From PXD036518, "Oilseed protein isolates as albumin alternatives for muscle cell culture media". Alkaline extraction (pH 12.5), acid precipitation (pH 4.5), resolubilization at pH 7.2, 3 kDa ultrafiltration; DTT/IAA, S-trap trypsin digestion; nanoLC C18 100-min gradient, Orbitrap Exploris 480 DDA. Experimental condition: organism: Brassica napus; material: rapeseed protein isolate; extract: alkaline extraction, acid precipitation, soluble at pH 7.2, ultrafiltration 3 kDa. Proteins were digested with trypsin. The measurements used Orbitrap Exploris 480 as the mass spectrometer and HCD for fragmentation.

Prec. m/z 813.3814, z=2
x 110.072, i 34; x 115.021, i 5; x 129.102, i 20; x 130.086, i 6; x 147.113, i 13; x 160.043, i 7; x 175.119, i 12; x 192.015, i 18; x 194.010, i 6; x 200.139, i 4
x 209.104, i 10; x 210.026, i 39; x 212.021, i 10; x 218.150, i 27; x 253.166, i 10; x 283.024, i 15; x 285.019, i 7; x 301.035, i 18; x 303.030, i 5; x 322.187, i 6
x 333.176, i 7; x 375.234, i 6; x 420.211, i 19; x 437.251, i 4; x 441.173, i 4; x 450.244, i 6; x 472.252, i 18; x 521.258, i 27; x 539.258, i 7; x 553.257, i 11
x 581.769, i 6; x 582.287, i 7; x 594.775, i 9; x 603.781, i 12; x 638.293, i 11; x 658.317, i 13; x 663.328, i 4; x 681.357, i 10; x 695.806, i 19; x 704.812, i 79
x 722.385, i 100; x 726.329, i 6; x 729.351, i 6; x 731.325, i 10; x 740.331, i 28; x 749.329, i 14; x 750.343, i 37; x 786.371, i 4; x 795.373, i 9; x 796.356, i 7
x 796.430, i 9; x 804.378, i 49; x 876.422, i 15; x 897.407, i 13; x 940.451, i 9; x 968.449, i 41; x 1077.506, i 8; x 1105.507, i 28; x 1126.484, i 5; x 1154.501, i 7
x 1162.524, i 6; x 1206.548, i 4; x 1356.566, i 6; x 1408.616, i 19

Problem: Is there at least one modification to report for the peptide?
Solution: No, none to report.

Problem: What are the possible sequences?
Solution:
- LRSDYDFAHTSDAK - 0.99

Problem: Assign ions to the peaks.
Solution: 110.072: imm. H | 129.102: y1-H2O+ | 130.086: y1-NH3+ | 147.113: y1+ | 200.139: y2-H2O+ | 209.104: int. AH | 218.150: y2+ | 253.166: b2-NH3+ | 333.176: y3+ | 420.211: y4+ | 441.173: int. HTSD | 472.252: b4+ | 521.258: y5+ | 553.257: b9++ | 594.775: b10-H2O++ | 603.781: b10++ | 638.293: b11-H2O++ | 658.317: y6+ | 695.806: b12-H2O++ | 704.812: b12++ | 729.351: y7+ | 731.325: b13-H2O++ | 740.331: b13++ | 750.343: b6+ | 804.378: precursor-H2O++ | 876.422: y8+ | 897.407: b7+ | 940.451: a8+ | 968.449: b8+ | 1077.506: a9+ | 1105.507: b9+ | 1206.548: b10+ | 1356.566: y12+ | 1408.616: b12+

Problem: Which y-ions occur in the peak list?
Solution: y1, y2, y3, y4, y5, y6, y7, y8 and y12.